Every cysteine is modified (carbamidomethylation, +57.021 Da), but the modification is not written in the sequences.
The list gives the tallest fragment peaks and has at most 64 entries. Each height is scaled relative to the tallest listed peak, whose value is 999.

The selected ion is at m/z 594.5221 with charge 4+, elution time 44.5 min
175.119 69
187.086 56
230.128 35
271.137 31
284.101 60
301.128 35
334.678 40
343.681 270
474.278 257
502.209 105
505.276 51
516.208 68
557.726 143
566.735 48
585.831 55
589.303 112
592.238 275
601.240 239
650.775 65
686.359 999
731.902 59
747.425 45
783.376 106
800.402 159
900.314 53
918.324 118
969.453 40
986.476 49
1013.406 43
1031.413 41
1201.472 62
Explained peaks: 175.119 -> y1 +R, 474.278 -> y3 +GK(gg), 589.303 -> y4 +D, 686.359 -> y5 +P, 343.681 -> y5²⁺, 800.402 -> y6 +N, 986.476 -> y7 +W, 918.324 -> b8, 1031.413 -> b9 +L, 516.208 -> b9²⁺, 566.735 -> b10²⁺ +T, 334.678 -> y5-H2O²⁺, 783.376 -> y6-NH3, 969.453 -> y7-NH3, 900.314 -> b8-H2O, 1013.406 -> b9-H2O, 557.726 -> b10-H2O²⁺, 1201.472 -> b11-H2O, 601.240 -> b11-H2O²⁺, 650.775 -> b12-H2O²⁺, 301.128 -> internal WN
Rank 1: M(ox)SQSHEDSLTSVAWNPDGK(gg)R, probability 0.90
Theoretical neutral mass: 2374.0608 Da
Error: -0.6 ppm
Matched intensity: 80%
Backbone bonds with an ion: 9 of 19
From protein: WD repeat-containing protein 26 (Wdr26, Q8C6G8)
Location: 421-440
Neutral mass: 2374.059 Da
Order not fixed by the main ion series: M1-S8, S11-A13, G18-K19

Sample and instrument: The sample was sourced from Mus musculus. The proteins had been digested by trypsin. Acquisition: HCD on Q Exactive.